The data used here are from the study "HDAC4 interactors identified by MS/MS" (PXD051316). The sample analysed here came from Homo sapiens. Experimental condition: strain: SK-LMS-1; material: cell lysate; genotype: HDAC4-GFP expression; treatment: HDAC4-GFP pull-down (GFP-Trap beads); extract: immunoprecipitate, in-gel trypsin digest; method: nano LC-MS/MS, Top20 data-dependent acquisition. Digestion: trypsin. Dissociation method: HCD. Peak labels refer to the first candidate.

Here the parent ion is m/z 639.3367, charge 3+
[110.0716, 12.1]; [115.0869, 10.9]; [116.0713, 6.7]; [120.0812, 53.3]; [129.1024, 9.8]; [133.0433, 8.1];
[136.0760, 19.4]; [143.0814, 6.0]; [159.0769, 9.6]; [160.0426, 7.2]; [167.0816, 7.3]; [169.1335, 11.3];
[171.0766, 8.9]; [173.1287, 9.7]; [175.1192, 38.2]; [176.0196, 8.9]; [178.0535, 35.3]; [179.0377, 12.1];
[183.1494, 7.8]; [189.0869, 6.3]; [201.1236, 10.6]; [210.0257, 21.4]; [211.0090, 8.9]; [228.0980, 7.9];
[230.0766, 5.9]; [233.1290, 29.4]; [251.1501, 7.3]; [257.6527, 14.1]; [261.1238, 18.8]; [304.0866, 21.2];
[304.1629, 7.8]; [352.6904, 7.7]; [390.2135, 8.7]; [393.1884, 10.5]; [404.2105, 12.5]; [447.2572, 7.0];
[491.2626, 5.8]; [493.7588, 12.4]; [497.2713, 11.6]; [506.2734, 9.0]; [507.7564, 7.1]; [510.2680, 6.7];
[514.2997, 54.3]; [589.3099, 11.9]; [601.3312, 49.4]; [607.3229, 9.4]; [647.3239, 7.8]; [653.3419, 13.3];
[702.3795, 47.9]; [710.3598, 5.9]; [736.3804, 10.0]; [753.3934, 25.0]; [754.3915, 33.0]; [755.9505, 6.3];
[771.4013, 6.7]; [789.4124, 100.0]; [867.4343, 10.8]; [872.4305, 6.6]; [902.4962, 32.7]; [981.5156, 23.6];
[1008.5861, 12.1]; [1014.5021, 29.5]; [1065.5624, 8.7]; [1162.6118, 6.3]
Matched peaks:
y1: 175.1192
y2: 304.1629
y4: 514.2997
y4++: 257.6527
y5: 601.3312
y6: 702.3795
y7: 789.4124
y8: 902.4962
y9: 1065.5624
y10: 1162.6118
b6: 653.3419
b7: 754.3915
b9: 1014.5021
b9++: 507.7564
y4-NH3: 497.2713
y7-H2O: 771.4013
b7-H2O: 736.3804
int. GT: 159.0769
int. ST-H2O: 171.0766
int. LS-CO: 173.1287
int. ST: 189.0869
int. LS: 201.1236
int. PY-CO: 233.1290
int. HL: 251.1501
int. PY: 261.1238
int. PGTH: 393.1884
int. PGTHL: 506.2734
int. PGTHLT: 607.3229
imm H: 110.0716
imm F: 120.0812
imm Y: 136.0760
Leading candidate: FPGTHLTPYLSTSPLER - 0.99
PTMs: none; Formula: C88H134N22O26; Precursor mass error: +2.2 ppm; Matched intensity: 65%; Bond coverage: 10 of 16; Organism: Homo sapiens; Stretches of unproven order: F1-L6, P14-L15